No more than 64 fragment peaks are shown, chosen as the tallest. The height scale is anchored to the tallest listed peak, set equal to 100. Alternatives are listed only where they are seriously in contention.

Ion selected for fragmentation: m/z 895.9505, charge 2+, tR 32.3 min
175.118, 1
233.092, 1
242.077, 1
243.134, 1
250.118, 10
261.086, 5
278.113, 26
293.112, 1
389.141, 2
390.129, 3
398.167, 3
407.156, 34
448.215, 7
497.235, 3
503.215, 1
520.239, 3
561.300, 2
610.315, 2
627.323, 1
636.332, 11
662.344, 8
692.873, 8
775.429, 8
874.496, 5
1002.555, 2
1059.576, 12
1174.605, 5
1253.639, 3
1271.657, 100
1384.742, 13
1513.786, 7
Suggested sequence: NYELPDGQVITIGSER
Est. probability: 0.99
Theoretical neutral mass: 1789.8846 Da
Share of listed intensity explained: 99%
Precursor neutral mass: 1789.886 Da
Marked peaks: 175.12 y1; 243.13 internal EL; 250.12 a2; 261.09 b2-NH3; 278.11 b2; 293.11 internal YE; 389.14 b3-H2O; 390.13 b3-NH3; 398.17 internal PDGQ; 407.16 b3; 448.22 y4; 497.24 internal PDGQV; 503.22 b4-NH3; 520.24 b4; 561.30 y5; 610.32 internal PDGQVI; 627.32 y12-H2O++; 636.33 y12++; 662.34 y6; 692.87 y13++; 775.43 y7; 874.50 y8; 1002.56 y9; 1059.58 y10; 1174.61 y11; 1253.64 y12-H2O; 1271.66 y12; 1384.74 y13; 1513.79 y14

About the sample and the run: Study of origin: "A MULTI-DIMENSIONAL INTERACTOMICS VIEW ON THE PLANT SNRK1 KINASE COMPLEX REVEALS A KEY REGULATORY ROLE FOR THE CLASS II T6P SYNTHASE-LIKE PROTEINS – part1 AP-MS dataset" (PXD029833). Source organism: Arabidopsis thaliana. Peptides were produced with trypsin as the protease.